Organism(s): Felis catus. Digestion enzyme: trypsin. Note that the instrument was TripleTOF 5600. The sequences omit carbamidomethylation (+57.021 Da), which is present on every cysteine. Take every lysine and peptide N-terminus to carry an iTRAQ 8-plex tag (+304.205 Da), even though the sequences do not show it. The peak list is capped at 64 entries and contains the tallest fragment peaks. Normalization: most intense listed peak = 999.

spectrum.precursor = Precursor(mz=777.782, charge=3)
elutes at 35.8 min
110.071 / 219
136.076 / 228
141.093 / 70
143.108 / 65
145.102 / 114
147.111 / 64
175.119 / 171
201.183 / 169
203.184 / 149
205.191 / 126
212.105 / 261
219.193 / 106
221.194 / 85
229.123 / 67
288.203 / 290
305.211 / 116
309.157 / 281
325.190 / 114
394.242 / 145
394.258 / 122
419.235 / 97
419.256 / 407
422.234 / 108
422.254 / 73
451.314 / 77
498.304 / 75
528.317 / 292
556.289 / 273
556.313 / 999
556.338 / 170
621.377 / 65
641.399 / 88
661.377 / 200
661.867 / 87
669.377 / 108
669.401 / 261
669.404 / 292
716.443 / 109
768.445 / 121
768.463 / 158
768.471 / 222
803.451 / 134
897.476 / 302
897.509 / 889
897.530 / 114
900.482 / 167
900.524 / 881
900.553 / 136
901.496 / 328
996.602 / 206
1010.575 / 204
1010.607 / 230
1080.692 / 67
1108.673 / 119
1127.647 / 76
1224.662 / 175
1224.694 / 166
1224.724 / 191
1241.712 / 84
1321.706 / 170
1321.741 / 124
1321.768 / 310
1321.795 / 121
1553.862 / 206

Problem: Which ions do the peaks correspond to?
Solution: {"175.119": "y1", "288.203": "y2", "716.443": "y6", "803.451": "y7", "900.524": "y8", "1127.647": "y10", "1224.694": "y11", "1321.741": "y12", "661.377": "y12 2+", "419.256": "b1", "556.313": "b2", "669.401": "b3", "768.471": "b4", "897.509": "b5", "1010.607": "b6", "498.304": "y4-H2O", "528.317": "a2", "641.399": "a3", "212.105": "internal PN", "309.157": "internal PPN", "325.190": "internal PNL", "110.071": "Imm-H", "305.211": "whole tag"}

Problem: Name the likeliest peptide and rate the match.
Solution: NHLVEIPPNLPSSLVELR - firm, 99%

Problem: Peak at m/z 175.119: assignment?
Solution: The peak at m/z 175.119 is the ion y1, which here means the last residue (R), charge 1+.